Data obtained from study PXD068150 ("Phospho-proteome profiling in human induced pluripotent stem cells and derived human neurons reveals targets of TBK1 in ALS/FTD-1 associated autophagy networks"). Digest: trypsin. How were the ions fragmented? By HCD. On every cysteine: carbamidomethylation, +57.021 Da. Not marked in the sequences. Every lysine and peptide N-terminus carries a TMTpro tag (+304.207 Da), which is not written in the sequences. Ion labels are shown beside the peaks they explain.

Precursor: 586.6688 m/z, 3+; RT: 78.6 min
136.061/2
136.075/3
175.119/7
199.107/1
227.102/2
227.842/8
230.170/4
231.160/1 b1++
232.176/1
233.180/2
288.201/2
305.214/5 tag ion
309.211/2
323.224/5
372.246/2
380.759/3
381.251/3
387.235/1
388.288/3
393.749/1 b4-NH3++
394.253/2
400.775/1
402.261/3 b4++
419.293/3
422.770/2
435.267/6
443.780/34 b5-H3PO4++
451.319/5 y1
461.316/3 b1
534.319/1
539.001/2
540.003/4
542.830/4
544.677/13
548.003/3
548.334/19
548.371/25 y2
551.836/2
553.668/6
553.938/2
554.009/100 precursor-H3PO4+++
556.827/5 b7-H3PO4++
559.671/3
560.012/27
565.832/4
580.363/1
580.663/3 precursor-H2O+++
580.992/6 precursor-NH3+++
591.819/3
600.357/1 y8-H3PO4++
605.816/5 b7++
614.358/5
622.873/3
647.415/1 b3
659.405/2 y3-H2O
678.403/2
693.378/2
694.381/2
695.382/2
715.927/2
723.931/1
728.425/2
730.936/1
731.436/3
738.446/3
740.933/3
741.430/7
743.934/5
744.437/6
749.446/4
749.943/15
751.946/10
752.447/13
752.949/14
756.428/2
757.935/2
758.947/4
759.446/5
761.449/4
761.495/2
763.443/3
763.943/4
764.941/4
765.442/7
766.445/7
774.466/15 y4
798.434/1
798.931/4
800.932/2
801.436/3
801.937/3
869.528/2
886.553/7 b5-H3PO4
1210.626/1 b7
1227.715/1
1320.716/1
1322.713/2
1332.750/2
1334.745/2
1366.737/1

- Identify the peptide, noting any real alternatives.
  1) RVSRT[Phospho]PEPK - 99%

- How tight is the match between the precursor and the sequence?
  A theoretical m/z of 586.6688 puts the error at 0.0 ppm.

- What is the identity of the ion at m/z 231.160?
  m/z 231.160 represents b1++, namely the first residue (R), charge 2+.

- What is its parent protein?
  Serine/arginine repetitive matrix protein 1 (SRRM1, Q8IYB3), residues 723 to 731.

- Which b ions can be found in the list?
  b1, b3, b4 and b7.